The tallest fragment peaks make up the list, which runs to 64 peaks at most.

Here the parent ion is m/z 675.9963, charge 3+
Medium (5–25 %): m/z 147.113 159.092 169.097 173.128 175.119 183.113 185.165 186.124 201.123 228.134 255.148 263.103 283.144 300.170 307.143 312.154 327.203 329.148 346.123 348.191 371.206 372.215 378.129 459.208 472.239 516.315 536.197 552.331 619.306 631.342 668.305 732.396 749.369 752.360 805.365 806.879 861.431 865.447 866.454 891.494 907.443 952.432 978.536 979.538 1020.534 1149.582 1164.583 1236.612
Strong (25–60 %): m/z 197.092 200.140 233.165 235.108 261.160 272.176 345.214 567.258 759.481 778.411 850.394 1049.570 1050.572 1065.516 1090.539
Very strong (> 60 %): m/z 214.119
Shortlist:
1) VNLSDFDAVLFHTPYC(+57.02)K (almost certain)
PTMs: carbamidomethylation on C16; Formula: C93H136N22O27S; Mass error: +0.2 ppm; Explained intensity: 29%; Protein: Hydroxymethylglutaryl-CoA synthase (PSYICH_LOCUS77, A0A9P0G6E1); Protein's organism: Psylliodes chrysocephalus; Order not shown by the fragments: V1-N2, F6-A8, P14-Y15
Identified fragments: 147.113 [y_1], 186.124 [a_2], 197.092 [b_2-NH3], 214.119 [b_2], 307.143 [y_2], 327.203 [b_3], 378.129 [internal-DFD], 567.258 [y_4], 668.305 [y_5], 749.369 [y_12 2+], 805.365 [y_6], 806.879 [y_13 2+], 850.394 [y_14 2+], 952.432 [y_7], 1065.516 [y_8], 1164.583 [y_9]

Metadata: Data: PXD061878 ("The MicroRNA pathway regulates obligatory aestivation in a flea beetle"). Taxonomy: Psylliodes chrysocephalus. Sample details: material: whole body, adult females (pool of 4). Cleavage enzyme: trypsin. Spectra from Q Exactive, fragmentation method HCD.